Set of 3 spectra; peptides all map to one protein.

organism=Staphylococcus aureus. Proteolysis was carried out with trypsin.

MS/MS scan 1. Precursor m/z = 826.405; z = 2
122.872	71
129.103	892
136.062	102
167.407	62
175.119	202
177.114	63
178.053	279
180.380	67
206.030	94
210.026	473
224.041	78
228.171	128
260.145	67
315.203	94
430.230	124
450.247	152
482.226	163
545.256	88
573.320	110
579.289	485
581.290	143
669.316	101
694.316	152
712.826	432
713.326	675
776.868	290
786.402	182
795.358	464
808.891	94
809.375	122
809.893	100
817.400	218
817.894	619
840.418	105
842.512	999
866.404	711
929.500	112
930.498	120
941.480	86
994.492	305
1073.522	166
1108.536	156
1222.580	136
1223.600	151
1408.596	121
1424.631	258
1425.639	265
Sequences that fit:
1. VKSDNNKATDEFQR: very strong, 99%
Labelled peaks: 175.12 (y(1)), 450.25 (y(3)), 579.29 (y(4)), 694.32 (y(5)), 795.36 (y(6)), 866.40 (y(7)), 994.49 (y(8)), 1108.54 (y(9)), 1222.58 (y(10)), 669.32 (y(11) 2+), 1424.63 (y(12)), 712.83 (y(12) 2+), 776.87 (y(13) 2+), 228.17 (b(2)), 315.20 (b(3)), 430.23 (b(4)), 786.40 (b(7)), 1073.52 (b(10)), 840.42 (b(8)-NH3), 941.48 (b(9)-NH3), 817.40 (precursor-H2O 2+), 817.89 (precursor-NH3 2+), 713.33 (y(12) 2+ iso1), 1425.64 (y(12) iso1)

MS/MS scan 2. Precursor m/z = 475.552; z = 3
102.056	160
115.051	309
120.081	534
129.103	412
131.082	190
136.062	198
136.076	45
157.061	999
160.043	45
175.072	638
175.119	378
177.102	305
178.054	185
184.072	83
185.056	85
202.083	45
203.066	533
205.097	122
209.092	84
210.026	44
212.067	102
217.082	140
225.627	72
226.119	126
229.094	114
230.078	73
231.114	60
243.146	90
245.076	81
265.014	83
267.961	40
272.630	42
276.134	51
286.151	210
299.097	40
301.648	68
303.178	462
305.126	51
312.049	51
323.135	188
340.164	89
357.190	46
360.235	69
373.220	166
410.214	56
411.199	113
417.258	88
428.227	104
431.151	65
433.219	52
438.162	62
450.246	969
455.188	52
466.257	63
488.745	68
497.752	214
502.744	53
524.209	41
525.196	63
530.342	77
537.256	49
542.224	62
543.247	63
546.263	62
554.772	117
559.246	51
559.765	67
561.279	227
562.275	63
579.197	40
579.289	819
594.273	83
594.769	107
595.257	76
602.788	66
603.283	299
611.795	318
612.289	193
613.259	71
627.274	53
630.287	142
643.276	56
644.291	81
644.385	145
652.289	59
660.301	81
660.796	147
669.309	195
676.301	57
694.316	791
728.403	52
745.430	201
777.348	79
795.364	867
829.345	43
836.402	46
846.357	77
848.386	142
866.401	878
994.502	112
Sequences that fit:
1. SDNNKATDEFQR: very strong, 99%
Labelled peaks: 175.12 (y(1)), 303.18 (y(2)), 450.25 (y(3)), 225.63 (y(3) 2+), 579.29 (y(4)), 694.32 (y(5)), 795.36 (y(6)), 866.40 (y(7)), 994.50 (y(8)), 497.75 (y(8) 2+), 554.77 (y(9) 2+), 611.80 (y(10) 2+), 669.31 (y(11) 2+), 203.07 (b(2)), 431.15 (b(4)), 559.25 (b(5)), 630.29 (b(6)), 846.36 (b(8)), 286.15 (y(2)-NH3), 433.22 (y(3)-NH3), 561.28 (y(4)-H2O), 676.30 (y(5)-H2O), 777.35 (y(6)-H2O), 848.39 (y(7)-H2O), 488.75 (y(8)-H2O 2+), 546.26 (y(9)-NH3 2+), 602.79 (y(10)-H2O 2+), 603.28 (y(10)-NH3 2+), 660.30 (y(11)-H2O 2+), 660.80 (y(11)-NH3 2+), 185.06 (b(2)-H2O), 299.10 (b(3)-H2O), 542.22 (b(5)-NH3), 613.26 (b(6)-NH3), 175.07 (a(2)), 202.08 (internal DN-CO), 217.08 (internal TD), 229.09 (internal NN), 230.08 (internal DN), 243.15 (internal NK), 245.08 (internal DE), 276.13 (internal FQ), 357.19 (internal NNK), 428.23 (internal NNKA), 102.06 (imm(E)), 120.08 (imm(F))

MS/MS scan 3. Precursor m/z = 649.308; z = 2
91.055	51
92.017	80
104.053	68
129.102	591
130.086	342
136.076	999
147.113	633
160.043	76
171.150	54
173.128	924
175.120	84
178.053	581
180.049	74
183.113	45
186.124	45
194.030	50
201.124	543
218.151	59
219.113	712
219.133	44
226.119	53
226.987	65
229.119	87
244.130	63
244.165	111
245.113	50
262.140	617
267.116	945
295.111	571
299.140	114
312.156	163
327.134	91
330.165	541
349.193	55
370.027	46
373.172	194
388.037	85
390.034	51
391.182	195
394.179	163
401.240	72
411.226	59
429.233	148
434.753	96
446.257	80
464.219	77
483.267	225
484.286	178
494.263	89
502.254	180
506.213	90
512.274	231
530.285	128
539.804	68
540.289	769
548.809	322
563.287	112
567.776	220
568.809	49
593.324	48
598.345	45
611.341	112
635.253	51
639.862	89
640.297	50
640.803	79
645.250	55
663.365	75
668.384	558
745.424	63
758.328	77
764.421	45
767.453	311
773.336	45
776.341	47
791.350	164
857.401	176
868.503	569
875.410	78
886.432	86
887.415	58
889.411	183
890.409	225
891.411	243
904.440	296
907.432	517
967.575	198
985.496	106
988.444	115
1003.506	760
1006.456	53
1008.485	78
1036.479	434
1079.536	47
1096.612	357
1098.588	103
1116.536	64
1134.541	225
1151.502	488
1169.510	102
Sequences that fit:
1. YMVIREDEDK: very strong, 99%
Labelled peaks: 147.11 (y(1)), 262.14 (y(2)), 391.18 (y(3)), 506.21 (y(4)), 635.25 (y(5)), 791.35 (y(6)), 904.44 (y(7)), 1003.51 (y(8)), 502.25 (y(8) 2+), 1134.54 (y(9)), 567.78 (y(9) 2+), 295.11 (b(2)), 394.18 (b(3)), 663.37 (b(5)), 907.43 (b(7)), 1036.48 (b(8)), 1151.50 (b(9)), 129.10 (y(1)-H2O), 130.09 (y(1)-NH3), 244.13 (y(2)-H2O), 245.11 (y(2)-NH3), 373.17 (y(3)-H2O), 773.34 (y(6)-H2O), 886.43 (y(7)-H2O), 887.42 (y(7)-NH3), 985.50 (y(8)-H2O), 1116.54 (y(9)-H2O), 890.41 (b(7)-NH3), 267.12 (a(2)), 1008.49 (a(8)), 640.30 (precursor-H2O 2+), 104.05 (imm(M)), 136.08 (imm(Y)), 891.41 (b(7)-NH3 iso1)
Apparently also in the isolation window: TVEVTVKGPGPGR (2+), giving 175.12 (y(1)), 201.12 (b(2)), 330.17 (b(3)), 429.23 (b(4)), 483.27 (y(5)), 530.29 (b(5)), 540.29 (y(6)), 668.38 (y(7)), 767.45 (y(8)), 868.50 (y(9)), 967.58 (y(10)), 1096.61 (y(11))

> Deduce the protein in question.
Small ribosomal subunit protein bS6 (rpsF, P66595).

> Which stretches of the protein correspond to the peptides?
VKSDNNKATDEFQR (65-78), SDNNKATDEFQR (67-78), YMVIREDEDK (89-98).

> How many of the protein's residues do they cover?
The protein has 98 residues and they cover 24 of them (24%).